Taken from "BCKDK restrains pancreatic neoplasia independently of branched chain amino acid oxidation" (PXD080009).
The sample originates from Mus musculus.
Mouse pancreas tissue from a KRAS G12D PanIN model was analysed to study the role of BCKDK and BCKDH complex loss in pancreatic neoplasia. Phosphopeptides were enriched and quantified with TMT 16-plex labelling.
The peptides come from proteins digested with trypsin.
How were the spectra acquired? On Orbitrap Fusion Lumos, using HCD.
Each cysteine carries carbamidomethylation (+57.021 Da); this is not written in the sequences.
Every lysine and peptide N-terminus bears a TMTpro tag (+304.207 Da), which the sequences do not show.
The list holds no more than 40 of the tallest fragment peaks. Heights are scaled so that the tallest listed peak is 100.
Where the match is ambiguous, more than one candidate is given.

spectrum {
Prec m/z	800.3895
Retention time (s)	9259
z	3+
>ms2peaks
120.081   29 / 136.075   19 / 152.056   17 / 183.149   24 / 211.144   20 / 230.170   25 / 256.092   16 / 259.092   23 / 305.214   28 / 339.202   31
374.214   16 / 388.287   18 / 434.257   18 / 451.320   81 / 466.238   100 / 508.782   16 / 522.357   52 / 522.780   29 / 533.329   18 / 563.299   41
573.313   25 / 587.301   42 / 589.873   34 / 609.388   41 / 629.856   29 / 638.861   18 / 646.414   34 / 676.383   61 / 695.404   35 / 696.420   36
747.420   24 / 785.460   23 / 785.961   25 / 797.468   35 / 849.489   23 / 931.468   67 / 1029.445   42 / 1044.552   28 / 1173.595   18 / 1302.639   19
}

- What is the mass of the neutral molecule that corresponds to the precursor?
  Multiplying (m/z − 1.00728) by 3 gives a neutral mass of 2398.147 Da.

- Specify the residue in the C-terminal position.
  Lysine, written K.

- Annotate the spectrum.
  {"451.32": "y1 +K", "522.36": "y2 +A", "609.39": "y3 +S", "696.42": "y4 +S", "797.47": "y5 +T", "434.26": "b1 +E", "563.30": "b2 +E", "676.38": "b3 +L", "747.42": "b4 +A", "1029.45": "b6 +S[Phospho]D", "931.47": "b6-H3PO4", "1044.55": "b7-H3PO4", "1173.60": "b8-H3PO4", "1302.64": "b9-H3PO4", "259.09": "int. EE", "305.21": "tag ion"}

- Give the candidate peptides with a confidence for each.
  #1 EELAS[Phospho]DLEEMATSSAK: confident

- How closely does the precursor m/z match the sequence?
  -0.2 ppm, based on a calculated m/z of 800.3897.

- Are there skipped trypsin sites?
  Count: 0.

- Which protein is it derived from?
  Nucleolar protein 56 (Nop56, Q9D6Z1), residues 509 to 524.

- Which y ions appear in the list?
  y1, y2, y3, y4 and y5.